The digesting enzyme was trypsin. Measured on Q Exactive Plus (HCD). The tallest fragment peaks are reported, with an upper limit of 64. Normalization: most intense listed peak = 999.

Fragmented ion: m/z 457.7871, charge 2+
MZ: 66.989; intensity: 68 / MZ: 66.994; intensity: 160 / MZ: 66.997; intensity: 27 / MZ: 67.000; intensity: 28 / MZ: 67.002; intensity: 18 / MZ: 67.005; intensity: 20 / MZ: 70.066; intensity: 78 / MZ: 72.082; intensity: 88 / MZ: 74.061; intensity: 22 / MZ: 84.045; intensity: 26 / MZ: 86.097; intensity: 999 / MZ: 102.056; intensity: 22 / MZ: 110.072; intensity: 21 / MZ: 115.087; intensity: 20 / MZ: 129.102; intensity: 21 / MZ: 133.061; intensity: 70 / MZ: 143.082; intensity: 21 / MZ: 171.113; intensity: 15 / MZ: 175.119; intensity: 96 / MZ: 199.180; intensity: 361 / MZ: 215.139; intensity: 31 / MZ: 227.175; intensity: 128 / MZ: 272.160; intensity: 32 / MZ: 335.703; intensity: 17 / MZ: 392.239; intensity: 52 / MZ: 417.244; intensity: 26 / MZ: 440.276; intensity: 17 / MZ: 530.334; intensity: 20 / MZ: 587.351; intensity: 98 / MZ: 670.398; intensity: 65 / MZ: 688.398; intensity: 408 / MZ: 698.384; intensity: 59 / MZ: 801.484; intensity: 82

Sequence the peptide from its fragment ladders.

Precursor m/z 457.7871, charge 2+, neutral mass 913.560 Da.

Stepping through the y ions from the C-terminus, beginning from water plus a proton (19.018):
y1 175.119: +156.101 = R
y3 417.244: +242.125 = a gap, perhaps E + L/I, or K + N
y4 530.334: +113.090 = L/I
y5 587.351: +57.017 = G
y6 688.398: +101.047 = T
y7 801.484: +113.086 = L/I
Between the last y ion and the whole peptide (MH+): 113.08 = L/I

Reading, N- to C-terminus: LLTGL[gap 242.125]R (unresolved stretches are given as masses). Leu and Ile weigh the same, so both are written L.

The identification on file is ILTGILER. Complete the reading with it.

242.125 Da is LE, whose residues add up to 242.127.
Calculated mass 913.560 Da; observed 913.560 Da.

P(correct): 99%
Labelled peaks: 175.119 y1; 417.244 y3; 530.334 y4; 587.351 y5; 688.398 y6; 801.484 y7; 227.175 b2; 392.239 y7-H2O 2+; 199.180 a2; 171.113 internal-GI; 215.139 internal-LT; 272.160 internal-LTG; 74.061 Imm-T; 84.045 Imm-E-H2O; 86.097 Imm-L/I; 102.056 Imm-E